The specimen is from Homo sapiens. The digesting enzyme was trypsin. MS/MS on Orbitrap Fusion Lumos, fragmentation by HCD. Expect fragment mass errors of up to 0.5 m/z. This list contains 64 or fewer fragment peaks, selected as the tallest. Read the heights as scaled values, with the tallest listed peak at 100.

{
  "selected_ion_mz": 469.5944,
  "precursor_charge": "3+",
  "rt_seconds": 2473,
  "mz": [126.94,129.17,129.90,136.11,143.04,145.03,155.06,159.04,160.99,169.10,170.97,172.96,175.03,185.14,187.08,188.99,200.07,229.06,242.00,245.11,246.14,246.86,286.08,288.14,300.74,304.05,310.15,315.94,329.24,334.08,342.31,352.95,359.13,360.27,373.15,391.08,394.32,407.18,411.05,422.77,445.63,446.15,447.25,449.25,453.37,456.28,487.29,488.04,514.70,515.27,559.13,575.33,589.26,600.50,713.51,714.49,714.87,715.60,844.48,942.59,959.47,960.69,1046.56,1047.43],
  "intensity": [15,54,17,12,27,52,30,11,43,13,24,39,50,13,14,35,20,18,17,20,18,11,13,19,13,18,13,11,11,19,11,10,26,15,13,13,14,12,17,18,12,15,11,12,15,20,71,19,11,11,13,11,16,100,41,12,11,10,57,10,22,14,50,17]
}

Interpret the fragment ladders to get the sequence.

With m/z 469.5944 and charge 3+, the precursor has a neutral mass of 1405.761 Da.

y ions in order from the C-terminus, measured from water plus a proton (19.018):
y1 175.03: +156.01 = R
y2 246.14: +71.11 = A
y3 359.13: +112.99 = L/I
y4 487.29: +128.16 = K/Q
y5 600.50: +113.21 = L/I
y6 713.51: +113.01 = L/I
y7 844.48: +130.97 = M
y8 959.47: +114.99 = D
y9 1046.56: +87.09 = S
Beyond the last y ion, up to the whole peptide (MH+): 360.21 = a gap (residues unknown)

What the steps support is [360.21 Da]SDMLL(K/Q)LAR; they leave the rest open. I and L are not distinguished.

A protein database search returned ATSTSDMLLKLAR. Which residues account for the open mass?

The gap of 360.21 is ATST, calculated 360.164.
Total: 1405.760 Da calculated, 1405.761 Da from the precursor.

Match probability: 0.99
Fragment ions: 175.03 y1, 246.14 y2, 359.13 y3, 487.29 y4, 600.50 y5, 300.74 y5 2+, 713.51 y6, 844.48 y7, 422.77 y7 2+, 959.47 y8, 1046.56 y9, 172.96 b2, 229.06 y2-NH3, 155.06 b2-H2O, 145.03 a2, 714.49 y6 isotope, 1047.43 y9 isotope